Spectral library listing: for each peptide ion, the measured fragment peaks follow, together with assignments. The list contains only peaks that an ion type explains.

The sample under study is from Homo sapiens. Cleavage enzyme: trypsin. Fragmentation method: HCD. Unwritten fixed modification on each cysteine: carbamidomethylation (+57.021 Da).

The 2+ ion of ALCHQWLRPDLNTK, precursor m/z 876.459
- 101.072;7 Imm-Q
- 110.072;56 Imm-H
- 129.103;38 y1-H2O
- 130.087;7 y1-NH3
- 133.043;51 Imm-C(cam)
- 147.113;25 y1
- 157.134;22 a2
- 185.129;7 b2
- 248.161;31 y2
- 266.126;20 internal-HQ
- 298.097;18 internal-CH
- 345.161;29 b3
- 345.178;8 y3-NH3
- 362.204;35 y3
- 426.154;8 internal-CHQ
- 454.223;38 a4
- 475.288;96 y4
- 482.218;45 b4
- 610.278;92 b5
- 639.314;7 b10 2+
- 669.358;20 y6-H2O
- 687.369;87 y6
- 704.380;23 y11 2+
- 752.880;6 b12 2+
- 753.380;7 b12 2+ 13C
- 768.361;9 a6
- 775.885;7 y12-NH3 2+
- 784.398;14 y12 2+
- 794.397;9 b13-H2O 2+
- 796.359;37 b6
- 803.404;20 b13 2+
- 826.443;7 y7-NH3
- 843.471;73 y7
- 867.451;24 precursor-H2O 2+
- 867.946;47 precursor-NH3 2+
- 909.441;37 b7
- 956.556;49 y8
- 1065.543;94 b8
- 1124.625;8 y9-H2O
- 1125.609;7 y9-NH3
- 1142.635;100 y9
- 1252.681;7 y10-H2O
- 1253.662;20 y10-NH3
- 1270.693;58 y10
- 1277.624;73 b10
- 1390.717;25 b11
- 1407.752;40 y11
- 1567.785;7 y12
Confidence: confident

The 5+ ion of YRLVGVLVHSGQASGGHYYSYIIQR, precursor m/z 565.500
- 110.071;35 Imm-H
- 136.075;62 Imm-Y
- 175.118;24 y1
- 208.634;6 y3 2+
- 286.150;10 y2-NH3
- 303.145;4 b2-NH3
- 303.176;37 y2
- 320.171;4 b2
- 410.177;4 internal-HSGQ
- 416.260;100 y3
- 433.254;4 b3
- 519.315;12 b9 2+
- 529.344;29 y4
- 562.831;8 b10 2+
- 573.639;35 b17 3+
- 589.344;14 b5
- 591.342;5 b11 2+
- 627.993;20 b18 3+
- 655.370;11 b12 2+
- 678.837;4 y11 2+
- 682.348;9 b19 3+
- 688.412;10 b6
- 690.889;7 b13 2+
- 692.406;5 y5
- 711.358;14 b20 3+
- 722.352;5 y12 2+
- 722.854;5 y12 2+ 13C
- 779.438;7 y6
- 791.426;16 b16 2+
- 801.495;9 b7
- 859.955;13 b17 2+
- 872.569;5 a8
- 900.563;19 b8
- 942.500;9 y7
- 1105.565;7 y8
Confidence: confident